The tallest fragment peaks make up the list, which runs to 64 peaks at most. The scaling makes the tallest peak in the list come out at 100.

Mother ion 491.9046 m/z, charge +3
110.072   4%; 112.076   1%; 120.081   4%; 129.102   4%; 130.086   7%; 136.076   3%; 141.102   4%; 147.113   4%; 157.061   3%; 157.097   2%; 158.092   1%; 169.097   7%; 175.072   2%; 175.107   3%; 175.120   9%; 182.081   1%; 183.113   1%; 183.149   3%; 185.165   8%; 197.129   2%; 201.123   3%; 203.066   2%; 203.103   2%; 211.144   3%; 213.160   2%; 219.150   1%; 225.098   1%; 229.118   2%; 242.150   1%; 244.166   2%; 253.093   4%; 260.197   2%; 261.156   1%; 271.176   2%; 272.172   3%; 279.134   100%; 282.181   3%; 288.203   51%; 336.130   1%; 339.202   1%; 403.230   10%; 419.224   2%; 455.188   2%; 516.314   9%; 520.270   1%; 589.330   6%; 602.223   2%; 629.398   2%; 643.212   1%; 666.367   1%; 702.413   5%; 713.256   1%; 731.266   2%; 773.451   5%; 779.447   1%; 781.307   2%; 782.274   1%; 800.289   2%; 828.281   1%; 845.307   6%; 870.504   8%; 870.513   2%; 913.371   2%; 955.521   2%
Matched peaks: 175.12 = y1, 288.20 = y2, 403.23 = y3, 516.31 = y4, 629.40 = y5, 203.10 = b2, 455.19 = b4, 602.22 = b5, 731.27 = b6, 845.31 = b7, 158.09 = y1-NH3, 271.18 = y2-NH3, 955.52 = y8-CH4SO, 713.26 = b6-H2O, 781.31 = b7-CH4SO, 828.28 = b7-NH3, 175.11 = a2, 110.07 = imm. H
Call: TTDHM[Oxidation]ENILDIR (prob. 0.99)
PTMs: oxidation on M5; Precursor error: -0.7 ppm; Explained intensity: 33%; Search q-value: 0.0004; Observed mass: 1472.692 Da; Stretches of unproven order: D3-H4

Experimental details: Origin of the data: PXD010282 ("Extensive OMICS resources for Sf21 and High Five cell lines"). Species listed for the study: Spodoptera frugiperda and Trichoplusia ni. Sample conditions: strain: Sf21; material: cells; extract: tryptic peptides, high pH reversed-phase prefractionated; method: MaxQuant Andromeda peak list, HCD FTMS. The enzyme used for digestion was trypsin. The software merged each recognised isotope cluster into one peak at charge 1.